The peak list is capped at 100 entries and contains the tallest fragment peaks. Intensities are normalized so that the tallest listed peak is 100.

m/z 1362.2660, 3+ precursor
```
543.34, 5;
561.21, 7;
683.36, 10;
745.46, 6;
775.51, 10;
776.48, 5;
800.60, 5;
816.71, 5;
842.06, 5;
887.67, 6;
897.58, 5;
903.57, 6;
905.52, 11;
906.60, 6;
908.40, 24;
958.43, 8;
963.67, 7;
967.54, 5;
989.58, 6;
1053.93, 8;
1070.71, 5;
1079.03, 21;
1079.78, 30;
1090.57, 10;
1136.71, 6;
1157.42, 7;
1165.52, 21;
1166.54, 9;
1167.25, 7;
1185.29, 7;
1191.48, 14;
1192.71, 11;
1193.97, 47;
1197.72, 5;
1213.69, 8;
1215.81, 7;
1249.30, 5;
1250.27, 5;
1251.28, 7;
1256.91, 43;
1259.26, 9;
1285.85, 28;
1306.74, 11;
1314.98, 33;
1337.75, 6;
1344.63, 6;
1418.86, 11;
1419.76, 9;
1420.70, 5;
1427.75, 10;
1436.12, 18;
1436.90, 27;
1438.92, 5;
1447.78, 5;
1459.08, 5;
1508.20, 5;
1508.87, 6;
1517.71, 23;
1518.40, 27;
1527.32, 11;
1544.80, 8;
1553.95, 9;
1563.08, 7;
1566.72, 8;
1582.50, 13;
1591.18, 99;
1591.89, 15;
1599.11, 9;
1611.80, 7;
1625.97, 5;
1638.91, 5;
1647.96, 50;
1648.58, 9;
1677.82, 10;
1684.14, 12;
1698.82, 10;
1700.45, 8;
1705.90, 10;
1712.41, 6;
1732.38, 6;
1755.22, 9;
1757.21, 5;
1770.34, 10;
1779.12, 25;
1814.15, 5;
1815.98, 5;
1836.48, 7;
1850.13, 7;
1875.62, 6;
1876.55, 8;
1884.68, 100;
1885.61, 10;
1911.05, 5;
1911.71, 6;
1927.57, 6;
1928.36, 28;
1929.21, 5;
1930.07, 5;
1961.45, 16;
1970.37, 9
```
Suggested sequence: C(+57.02)ASPNDFIFYNQLEGGNGSVVHSGDN(+0.98)LTGAGEGDDENVK, probability 60%; C(+57.02)ASPNDFIFYNQLEGGN(+0.98)GSVVHSGDNLTGAGEGDDENVK, probability 25%
Protein: General stress protein 16U (yceD, P80875)
Residues: 55-93
Organism: Bacillus subtilis
Measured neutral mass: 4083.776 Da
Fragment assignments (top candidate):
ion	m/z
b7-NH3	775.51
y8 or b8	905.52
y18++	908.40
y22++	1079.78
y11	1090.57
y23++	1136.71
y12	1191.48
y25++	1193.97
b10-H2O	1197.72
b10	1215.81
y27++	1314.98
y29++	1436.12
b27++	1447.78
y31++ or b31++	1591.18
y16	1591.89
b33++	1684.14
y18	1815.98
y37++	1927.57

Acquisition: Organism of origin: Bacillus subtilis subsp. subtilis str. 168. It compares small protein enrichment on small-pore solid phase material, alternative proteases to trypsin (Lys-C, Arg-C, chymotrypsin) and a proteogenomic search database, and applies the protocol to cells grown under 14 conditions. Recorded for this sample: strain: 168 trp+; material: cells; extract: trypsin digest; method: LTQ Orbitrap Elite, CID. Digestion was done with trypsin. The experiment used CID for fragmentation. Fragment m/z values are accurate only to about 0.5.